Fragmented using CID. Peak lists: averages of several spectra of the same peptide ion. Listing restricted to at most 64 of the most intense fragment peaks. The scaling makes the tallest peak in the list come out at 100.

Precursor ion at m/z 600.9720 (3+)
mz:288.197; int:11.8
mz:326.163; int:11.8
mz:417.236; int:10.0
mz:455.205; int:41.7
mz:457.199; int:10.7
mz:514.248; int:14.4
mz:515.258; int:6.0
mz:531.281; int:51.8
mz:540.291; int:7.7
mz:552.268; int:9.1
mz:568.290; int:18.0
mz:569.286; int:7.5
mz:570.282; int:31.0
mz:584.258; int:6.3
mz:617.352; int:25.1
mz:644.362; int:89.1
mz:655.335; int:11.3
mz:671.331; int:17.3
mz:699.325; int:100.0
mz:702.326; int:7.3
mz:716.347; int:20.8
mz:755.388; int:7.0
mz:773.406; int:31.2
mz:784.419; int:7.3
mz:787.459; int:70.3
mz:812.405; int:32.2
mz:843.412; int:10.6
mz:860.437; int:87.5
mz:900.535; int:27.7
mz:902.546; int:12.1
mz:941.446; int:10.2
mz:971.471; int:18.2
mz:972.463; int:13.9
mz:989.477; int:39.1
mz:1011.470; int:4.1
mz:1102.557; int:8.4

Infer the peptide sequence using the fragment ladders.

With a charge of 3+, the precursor at m/z 600.9720 amounts to 1799.894 Da as a neutral molecule.

y series, C-terminal residue first, counted from water plus a proton (19.018):
y2 288.197: +269.179 = a gap consistent with L/I + R
y3 417.236: +129.039 = E
y4 531.281: +114.045 = N
y5 644.362: +113.081 = L/I
y6 773.406: +129.044 = E
y7 860.437: +87.031 = S
y8 989.477: +129.040 = E
y9 1102.557: +113.080 = L/I
MH+ - last y ion: 698.34 = a gap, left open

The b ions, taken from the N-terminus, build up from a proton (1.007):
b? 457.199: +456.192 = a gap, left open
b? 570.282: +113.083 = L/I
b? 699.325: +129.043 = E
b? 812.405: +113.080 = L/I
b? 941.446: +129.041 = E

These steps get as far as <456.192>LELESELNE<269.179>, leaving the gaps open. L stands for leucine or isoleucine, which have the same mass.

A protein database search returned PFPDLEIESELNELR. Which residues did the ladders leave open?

PFPD accounts for the 456.192 gap (calc. 456.201).
LR accounts for the 269.179 gap (calc. 269.185).
Whole peptide: calculated 1799.894 Da, measured 1799.894.

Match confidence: secure, 99%
Peak annotations:
  699.325 b6
  644.362 y5
  860.437 y7
  531.281 y4
  455.205 internal-PDLE
  989.477 y8
  812.405 b7
  773.406 y6
  570.282 b5
  971.471 y8-18
  568.290 internal-PDLEI
  671.331 a6
  514.248 y4-17
  972.463 y8-18+i
  326.163 internal-PDL
  288.197 y2
  457.199 b4
  843.412 y7-17
  941.446 b8
  417.236 y3
  552.268 b5-18
  1102.557 y9
  569.286 internal-PDLEI+i
  784.419 a7
  755.388 y6-18
  515.258 y4-17+i